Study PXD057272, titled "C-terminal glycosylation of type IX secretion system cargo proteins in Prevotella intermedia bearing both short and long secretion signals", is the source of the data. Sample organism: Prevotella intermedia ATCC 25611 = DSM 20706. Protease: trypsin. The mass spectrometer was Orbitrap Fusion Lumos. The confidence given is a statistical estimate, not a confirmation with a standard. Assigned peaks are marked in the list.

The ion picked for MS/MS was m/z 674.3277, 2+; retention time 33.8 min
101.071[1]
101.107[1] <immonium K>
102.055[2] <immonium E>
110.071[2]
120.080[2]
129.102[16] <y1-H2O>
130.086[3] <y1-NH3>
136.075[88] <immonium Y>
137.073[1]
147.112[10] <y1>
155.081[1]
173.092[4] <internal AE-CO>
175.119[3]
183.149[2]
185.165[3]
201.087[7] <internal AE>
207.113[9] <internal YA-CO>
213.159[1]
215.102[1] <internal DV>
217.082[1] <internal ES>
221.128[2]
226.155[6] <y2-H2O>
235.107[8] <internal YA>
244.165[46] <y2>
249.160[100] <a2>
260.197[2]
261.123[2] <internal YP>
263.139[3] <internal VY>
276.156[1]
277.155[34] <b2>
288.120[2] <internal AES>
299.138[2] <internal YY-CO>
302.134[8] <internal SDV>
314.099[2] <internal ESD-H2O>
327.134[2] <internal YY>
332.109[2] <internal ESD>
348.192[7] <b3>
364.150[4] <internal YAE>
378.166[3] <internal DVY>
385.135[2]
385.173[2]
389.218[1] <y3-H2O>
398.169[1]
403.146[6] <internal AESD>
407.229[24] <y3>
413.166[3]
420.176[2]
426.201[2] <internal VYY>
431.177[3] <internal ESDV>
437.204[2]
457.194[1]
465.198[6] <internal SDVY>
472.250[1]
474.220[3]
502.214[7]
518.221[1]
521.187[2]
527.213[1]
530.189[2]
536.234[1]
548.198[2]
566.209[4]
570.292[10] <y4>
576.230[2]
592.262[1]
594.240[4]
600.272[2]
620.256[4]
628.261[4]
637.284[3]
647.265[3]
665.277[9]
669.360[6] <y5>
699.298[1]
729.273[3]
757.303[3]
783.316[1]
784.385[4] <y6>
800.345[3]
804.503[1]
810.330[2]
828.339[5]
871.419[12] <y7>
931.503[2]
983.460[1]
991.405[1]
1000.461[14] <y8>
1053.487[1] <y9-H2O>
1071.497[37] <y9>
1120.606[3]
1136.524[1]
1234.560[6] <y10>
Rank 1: LYAESDVYYPK
Probability: 0.99
Other contenders: none
Modifications: none | Molecular formula: C64H90N12O20 | Precursor error: +1.0 ppm | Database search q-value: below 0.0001 | Stretches of unproven order: none